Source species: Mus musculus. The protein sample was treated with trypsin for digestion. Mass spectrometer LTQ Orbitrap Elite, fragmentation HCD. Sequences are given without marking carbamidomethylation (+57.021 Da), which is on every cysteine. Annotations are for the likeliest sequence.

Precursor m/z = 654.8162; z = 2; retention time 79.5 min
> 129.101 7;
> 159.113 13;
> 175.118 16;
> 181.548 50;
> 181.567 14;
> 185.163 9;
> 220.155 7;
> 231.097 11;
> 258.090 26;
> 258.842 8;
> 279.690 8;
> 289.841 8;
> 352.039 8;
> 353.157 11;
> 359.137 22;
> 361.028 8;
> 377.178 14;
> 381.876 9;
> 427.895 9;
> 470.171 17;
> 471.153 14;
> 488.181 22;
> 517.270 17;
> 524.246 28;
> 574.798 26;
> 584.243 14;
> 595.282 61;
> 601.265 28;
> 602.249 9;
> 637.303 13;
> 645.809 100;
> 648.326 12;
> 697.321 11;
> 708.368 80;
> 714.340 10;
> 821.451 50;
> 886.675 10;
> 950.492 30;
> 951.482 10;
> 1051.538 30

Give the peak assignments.
175.118: y_1 +R, 377.178: y_3 +SD, 524.246: y_4 +F, 595.282: y_5 +A, 708.368: y_6 +I, 821.451: y_7 +I, 950.492: y_8 +E, 1051.538: y_9 +T, 574.798: y_10++ +P, 258.090: b_2 +CP, 359.137: b_3 +T, 488.181: b_4 +E, 601.265: b_5 +I, 714.340: b_6 +I, 517.270: y_9-H2O++, 470.171: b_4-H2O, 645.809: p-H2O++, 231.097: internal TE

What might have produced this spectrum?
CPTEIIAFSDR
Confidence: 99%
Alternatives: none found

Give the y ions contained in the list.
y1, y3, y4, y5, y6, y7, y8, y9 and y10.